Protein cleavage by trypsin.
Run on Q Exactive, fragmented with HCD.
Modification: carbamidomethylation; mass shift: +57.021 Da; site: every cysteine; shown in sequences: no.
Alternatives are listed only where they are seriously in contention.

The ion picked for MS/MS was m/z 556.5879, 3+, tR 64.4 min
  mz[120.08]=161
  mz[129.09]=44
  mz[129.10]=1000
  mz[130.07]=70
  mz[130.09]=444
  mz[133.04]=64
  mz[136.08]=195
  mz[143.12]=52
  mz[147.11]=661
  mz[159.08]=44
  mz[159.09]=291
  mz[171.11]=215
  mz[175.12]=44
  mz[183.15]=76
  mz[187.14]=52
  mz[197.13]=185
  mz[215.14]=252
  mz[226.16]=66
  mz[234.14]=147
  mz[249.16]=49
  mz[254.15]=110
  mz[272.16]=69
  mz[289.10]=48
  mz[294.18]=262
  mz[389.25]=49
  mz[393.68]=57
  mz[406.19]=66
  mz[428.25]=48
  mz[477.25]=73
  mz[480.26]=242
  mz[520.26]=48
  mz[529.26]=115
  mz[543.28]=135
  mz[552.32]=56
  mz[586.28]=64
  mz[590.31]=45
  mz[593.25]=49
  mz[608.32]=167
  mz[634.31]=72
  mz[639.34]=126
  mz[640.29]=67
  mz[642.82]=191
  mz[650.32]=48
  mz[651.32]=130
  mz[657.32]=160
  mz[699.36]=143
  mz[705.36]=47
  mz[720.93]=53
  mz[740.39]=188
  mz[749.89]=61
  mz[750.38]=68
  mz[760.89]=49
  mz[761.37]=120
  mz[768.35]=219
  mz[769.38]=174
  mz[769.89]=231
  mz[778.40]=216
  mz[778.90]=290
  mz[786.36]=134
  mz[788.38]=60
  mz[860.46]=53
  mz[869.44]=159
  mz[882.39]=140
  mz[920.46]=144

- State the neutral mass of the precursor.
  1666.742 Da, found by subtracting 1.00728 from the m/z and multiplying the difference by 3.

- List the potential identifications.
    KLGEDNENCQWFK - firm, 99%

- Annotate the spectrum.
  y1 +K at 147.11, y2 +F at 294.18, y3 +W at 480.26, y4 +Q at 608.32, y5 +C at 768.35, y6 +N at 882.39, b4 at 428.25, b5 +D at 543.28, b6 +N at 657.32, b7 +E at 786.36, b7(2+) at 393.68, y1-H2O at 129.10, y1-NH3 at 130.09, y4-H2O at 590.31, b6-NH3 at 640.29, immonium F at 120.08, immonium C(cam) at 133.04, immonium W at 159.09

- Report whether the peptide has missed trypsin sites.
  The sequence shows 1: after K1.

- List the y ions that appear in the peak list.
  y1, y2, y3, y4, y5 and y6.

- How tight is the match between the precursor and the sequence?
  Error +0.5 ppm vs. calculated m/z 556.5876.

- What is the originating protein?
  Uncharacterized protein (NEMVEDRAFT_v1g49232, A7T9B2), residues 31 to 43.